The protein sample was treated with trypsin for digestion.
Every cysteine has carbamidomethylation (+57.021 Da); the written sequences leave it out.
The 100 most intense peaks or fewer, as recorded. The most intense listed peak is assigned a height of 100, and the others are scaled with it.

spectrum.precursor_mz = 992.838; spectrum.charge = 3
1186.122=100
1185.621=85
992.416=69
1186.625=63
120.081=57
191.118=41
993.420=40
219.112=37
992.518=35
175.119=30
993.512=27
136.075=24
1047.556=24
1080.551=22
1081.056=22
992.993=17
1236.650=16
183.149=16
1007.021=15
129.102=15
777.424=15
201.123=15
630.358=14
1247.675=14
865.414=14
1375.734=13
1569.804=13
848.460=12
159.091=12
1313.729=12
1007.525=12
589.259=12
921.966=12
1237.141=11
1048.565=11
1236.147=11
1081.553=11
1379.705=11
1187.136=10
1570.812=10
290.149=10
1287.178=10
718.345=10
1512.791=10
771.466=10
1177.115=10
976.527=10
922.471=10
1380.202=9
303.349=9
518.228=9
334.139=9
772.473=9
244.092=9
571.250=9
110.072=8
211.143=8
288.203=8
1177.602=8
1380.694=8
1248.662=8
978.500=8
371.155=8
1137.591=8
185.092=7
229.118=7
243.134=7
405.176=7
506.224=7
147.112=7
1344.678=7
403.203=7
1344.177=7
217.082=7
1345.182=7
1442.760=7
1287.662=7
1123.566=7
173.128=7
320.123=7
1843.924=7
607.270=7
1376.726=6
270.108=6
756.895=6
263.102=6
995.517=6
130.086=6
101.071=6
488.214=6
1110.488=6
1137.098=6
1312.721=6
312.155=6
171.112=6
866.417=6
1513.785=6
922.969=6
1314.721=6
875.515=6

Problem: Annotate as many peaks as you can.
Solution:
175.119 → y1 +R
288.203 → y2 +I
630.358 → y6
777.424 → y7 +F
848.460 → y8 +A
976.527 → y9 +Q
1047.556 → y10 +A
1247.675 → y12 +SI
1375.734 → y13 +Q
1512.791 → y14 +H
756.895 → y14(2+)
1569.804 → y15 +G
921.966 → y17(2+) +CL
978.500 → y18(2+) +I
1007.021 → y19(2+) +G
1080.551 → y20(2+) +F
1137.098 → y21(2+) +I
1185.621 → y22(2+) +P
1236.147 → y23(2+) +T
1344.177 → y25(2+) +DT
1379.705 → y26(2+) +A
219.112 → b2 +AF
290.149 → b3 +A
405.176 → b4 +D
506.224 → b5 +T
607.270 → b6 +T
865.414 → b16(2+)
1177.115 → y22-NH3(2+)
488.214 → b5-H2O
589.259 → b6-H2O
191.118 → a2
171.112 → internal GI
173.128 → internal SI-CO
183.149 → internal PI-CO
201.123 → internal SI
211.143 → internal PI
217.082 → internal DT
229.118 → internal EV
244.092 → internal GGE
334.139 → internal FAD
101.071 → imm. Q
110.072 → imm. H
120.081 → imm. F
922.471 → y17(2+) M+1
922.969 → y17(2+) M+2
1007.525 → y19(2+) M+1
1048.565 → y10 M+1
1081.056 → y20(2+) M+1
1081.553 → y20(2+) M+2
1137.591 → y21(2+) M+1
1186.122 → y22(2+) M+1
1186.625 → y22(2+) M+2
1187.136 → y22(2+) M+3
1236.650 → y23(2+) M+1
1344.678 → y25(2+) M+1
1345.182 → y25(2+) M+2
1376.726 → y13 M+1
1380.202 → y26(2+) M+1
1380.694 → y26(2+) M+2
1513.785 → y14 M+1
1570.812 → y15 M+1

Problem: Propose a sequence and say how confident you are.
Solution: AFADTTPIFGICLGHQSIAQAFGGEVIR
Match probability: 0.99
Next best: -

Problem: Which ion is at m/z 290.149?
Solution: The ion b3 gives the peak at m/z 290.149; it corresponds to the first 3 residues (AFA), charge 1+.